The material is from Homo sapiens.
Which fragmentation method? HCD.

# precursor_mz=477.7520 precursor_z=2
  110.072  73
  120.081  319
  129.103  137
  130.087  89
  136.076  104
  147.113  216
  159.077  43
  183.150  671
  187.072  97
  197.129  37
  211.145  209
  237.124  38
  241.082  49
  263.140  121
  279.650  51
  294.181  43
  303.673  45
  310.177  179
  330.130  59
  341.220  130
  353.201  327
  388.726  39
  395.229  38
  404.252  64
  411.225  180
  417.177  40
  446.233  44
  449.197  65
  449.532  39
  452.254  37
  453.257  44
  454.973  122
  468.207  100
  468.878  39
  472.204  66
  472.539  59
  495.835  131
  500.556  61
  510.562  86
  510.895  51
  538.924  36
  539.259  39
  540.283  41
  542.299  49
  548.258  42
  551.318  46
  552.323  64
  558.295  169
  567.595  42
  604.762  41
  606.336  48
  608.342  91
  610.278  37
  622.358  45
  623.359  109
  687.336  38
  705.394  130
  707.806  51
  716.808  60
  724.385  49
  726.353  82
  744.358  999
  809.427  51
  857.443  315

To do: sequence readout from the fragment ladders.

At charge 2+, a precursor m/z of 477.7520 gives a neutral mass of 953.489 Da.

Start at 19.018 (water plus a proton) and follow the y series from the C-terminus:
y1 147.113: +128.095 = K
y2 310.177: +163.064 = Y
y3 411.225: +101.048 = T
y4 558.295: +147.070 = F
y5 687.336: +129.041 = E
y6 744.358: +57.022 = G
y7 857.443: +113.085 = L/I
From the end of the y ladder to the whole peptide (MH+): 97.05 = P

It matches PIGEFTYK, which is 953.486 Da by calculation. The ladders do not distinguish L from I.

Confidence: secure
Assignments:
120.081,imm. F
129.103,y_1-H2O
130.087,y_1-NH3
136.076,imm. Y
147.113,y_1
159.077,GE-CO internal
183.150,a_2
187.072,GE internal
211.145,b_2
279.650,y_4++
310.177,y_2
411.225,y_3
540.283,y_4-H2O
558.295,y_4
687.336,y_5
726.353,y_6-H2O
744.358,y_6
857.443,y_7